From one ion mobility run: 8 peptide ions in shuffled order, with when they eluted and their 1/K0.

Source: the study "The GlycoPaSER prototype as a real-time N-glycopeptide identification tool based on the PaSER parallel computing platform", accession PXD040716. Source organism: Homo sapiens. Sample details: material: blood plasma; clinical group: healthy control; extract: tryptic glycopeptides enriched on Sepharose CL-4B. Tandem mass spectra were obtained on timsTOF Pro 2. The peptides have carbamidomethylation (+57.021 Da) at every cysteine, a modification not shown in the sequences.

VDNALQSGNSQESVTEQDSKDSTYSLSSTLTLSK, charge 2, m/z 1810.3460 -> 1/K0 1.445, RT 14.8 min
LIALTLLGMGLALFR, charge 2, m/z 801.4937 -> 1/K0 1.201, RT 28.2 min
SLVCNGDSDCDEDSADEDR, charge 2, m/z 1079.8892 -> 1/K0 1.110, RT 8.0 min
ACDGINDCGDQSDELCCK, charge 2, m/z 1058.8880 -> 1/K0 1.114, RT 9.1 min
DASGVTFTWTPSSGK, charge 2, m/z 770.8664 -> 1/K0 1.004, RT 14.6 min
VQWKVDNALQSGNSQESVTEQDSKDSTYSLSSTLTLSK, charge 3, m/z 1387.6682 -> 1/K0 1.260, RT 16.0 min
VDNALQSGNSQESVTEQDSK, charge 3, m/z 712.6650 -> 1/K0 0.914, RT 8.2 min
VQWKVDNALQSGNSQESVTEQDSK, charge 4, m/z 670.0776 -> 1/K0 0.962, RT 12.2 min